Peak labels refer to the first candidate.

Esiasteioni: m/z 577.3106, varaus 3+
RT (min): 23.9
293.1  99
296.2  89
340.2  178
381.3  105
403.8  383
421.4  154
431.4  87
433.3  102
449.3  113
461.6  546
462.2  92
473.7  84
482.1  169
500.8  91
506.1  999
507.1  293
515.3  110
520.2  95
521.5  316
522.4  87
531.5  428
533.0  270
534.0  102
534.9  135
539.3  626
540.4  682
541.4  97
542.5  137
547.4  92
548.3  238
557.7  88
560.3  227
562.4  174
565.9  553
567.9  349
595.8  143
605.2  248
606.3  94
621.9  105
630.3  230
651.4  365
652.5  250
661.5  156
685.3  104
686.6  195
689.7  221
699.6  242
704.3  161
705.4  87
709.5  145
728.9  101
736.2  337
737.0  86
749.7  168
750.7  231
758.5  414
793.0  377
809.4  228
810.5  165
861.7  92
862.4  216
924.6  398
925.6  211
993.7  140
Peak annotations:
y5 651.4
y7 +SA 809.4
y8 +D 924.6
y13++ 758.5
y13+++ 506.1
y14+++ +V 539.3
b7++ 403.8
b8++ +D 461.6
b10++ +SA 540.4
b11++ +Y 621.9
b12++ +E 686.6
b13++ +V 736.2
b10-H2O++ 531.5
y8 isotope 925.6
Likeliest peptide: DVHKQVVDSAYEVIK (prob. 99%)
Modified residues: none
Chemical formula: C77H124N20O25
Precursor error: +3.1 ppm
Share of listed intensity explained: 41%
Bond coverage: 8 of 14
Observed mass: 1728.910 Da
Stretches of unproven order: H3-V7, S9-A10, I14-K15

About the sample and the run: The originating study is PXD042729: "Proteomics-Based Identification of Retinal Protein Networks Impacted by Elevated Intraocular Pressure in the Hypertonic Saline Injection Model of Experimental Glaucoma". The sample was sourced from Rattus norvegicus. The sample: strain: Brown Norway; material: retina. Digestion of the proteins employed trypsin. What were the spectra measured on? LTQ Orbitrap Velos. Fragment m/z values are accurate only to about 0.5.